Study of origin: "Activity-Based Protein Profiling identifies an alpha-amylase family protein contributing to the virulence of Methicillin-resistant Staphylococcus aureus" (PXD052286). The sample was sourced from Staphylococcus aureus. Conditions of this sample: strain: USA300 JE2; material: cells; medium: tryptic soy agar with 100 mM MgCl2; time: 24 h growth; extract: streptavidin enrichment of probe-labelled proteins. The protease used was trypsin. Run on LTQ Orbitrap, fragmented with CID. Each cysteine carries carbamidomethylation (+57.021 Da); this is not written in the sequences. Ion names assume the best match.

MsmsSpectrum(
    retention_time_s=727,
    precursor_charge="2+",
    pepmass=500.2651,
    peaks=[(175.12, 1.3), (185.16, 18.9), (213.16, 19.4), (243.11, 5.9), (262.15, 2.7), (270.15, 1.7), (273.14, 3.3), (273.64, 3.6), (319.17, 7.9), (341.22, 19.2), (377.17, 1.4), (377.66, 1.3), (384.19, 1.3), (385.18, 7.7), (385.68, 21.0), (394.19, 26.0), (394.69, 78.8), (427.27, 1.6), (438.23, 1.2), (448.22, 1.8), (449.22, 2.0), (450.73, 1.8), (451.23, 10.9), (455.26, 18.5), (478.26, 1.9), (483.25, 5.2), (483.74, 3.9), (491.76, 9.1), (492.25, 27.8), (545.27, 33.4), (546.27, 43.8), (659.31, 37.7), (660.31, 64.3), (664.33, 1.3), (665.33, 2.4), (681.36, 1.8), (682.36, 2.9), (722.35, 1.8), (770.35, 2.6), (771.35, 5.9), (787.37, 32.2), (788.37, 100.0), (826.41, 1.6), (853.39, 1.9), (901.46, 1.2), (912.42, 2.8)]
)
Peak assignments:
- 175.12: y1
- 185.16: a2
- 213.16: b2
- 262.15: y2
- 273.14: y5^2
- 319.17: y3
- 341.22: b3
- 385.18: y7-H2O^2
- 394.19: y7^2
- 427.27: a4
- 438.23: b4-NH3
- 448.22: y4
- 450.73: y8^2
- 455.26: b4
- 545.27: y5
- 659.31: y6
- 664.33: b6-NH3
- 681.36: b6
- 770.35: y7-NH3
- 787.37: y7
Peptide: VIQNPEGSR (high, 99%)
PTMs: none
Calculated mass: 998.5145 Da
Explained intensity: 37%
Bonds covered: 8 of 8
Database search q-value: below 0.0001
Observed mass: 998.516 Da